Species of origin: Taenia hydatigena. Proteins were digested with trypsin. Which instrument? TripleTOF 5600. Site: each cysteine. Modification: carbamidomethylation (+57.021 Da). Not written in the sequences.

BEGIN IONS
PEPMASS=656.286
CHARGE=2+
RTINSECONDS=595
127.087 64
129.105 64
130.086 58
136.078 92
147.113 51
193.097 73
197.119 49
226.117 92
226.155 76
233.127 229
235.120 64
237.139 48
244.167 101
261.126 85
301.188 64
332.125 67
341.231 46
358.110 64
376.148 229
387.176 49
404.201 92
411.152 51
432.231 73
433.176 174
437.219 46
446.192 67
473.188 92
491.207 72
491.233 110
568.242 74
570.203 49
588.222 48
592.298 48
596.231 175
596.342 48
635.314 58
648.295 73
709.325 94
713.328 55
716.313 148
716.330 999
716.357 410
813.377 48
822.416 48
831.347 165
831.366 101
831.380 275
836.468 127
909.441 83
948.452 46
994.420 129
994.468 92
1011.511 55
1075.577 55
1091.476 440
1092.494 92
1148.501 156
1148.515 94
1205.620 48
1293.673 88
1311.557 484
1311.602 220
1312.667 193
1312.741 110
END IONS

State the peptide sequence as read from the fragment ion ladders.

The precursor sits at m/z 656.286 with charge 2+, so the neutral mass is 1310.557 Da.

y series (read from the C-terminus; start 19.018, water plus a proton):
y1 147.113: +128.095 = K
y2 244.167: +97.054 = P
y3 404.201: +160.034 = C(+57.02)
y4 491.233: +87.032 = S
y6 716.330: +225.097 = maybe P + Q; order not shown
y7 831.366: +115.036 = D
y8 994.420: +163.054 = Y
y9 1091.476: +97.056 = P
y10 1148.501: +57.025 = G
MH+ exceeds the last y ion by 163.06, corresponding to Y

Reading, N- to C-terminus: YGPYD[225.097]SCPK (unresolved stretches are given as masses).

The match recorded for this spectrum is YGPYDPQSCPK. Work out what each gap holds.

Gap 225.097 -> PQ (225.111)
Its calculated mass is 1310.560 Da, and the precursor gives 1310.557.

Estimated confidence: almost certain
Peak assignments: 130.086: y1-NH3, 136.078: Imm-Y, 147.113: y1, 193.097: a2, 226.155: y2-H2O, 244.167: y2, 376.148: int PYD, 387.176: y3-NH3, 404.201: y3, 491.233: y4, 568.242: a5, 596.231: b5, 716.330: y6, 831.366: y7, 994.420: y8, 1091.476: y9, 1148.501: y10, 1311.557: precursor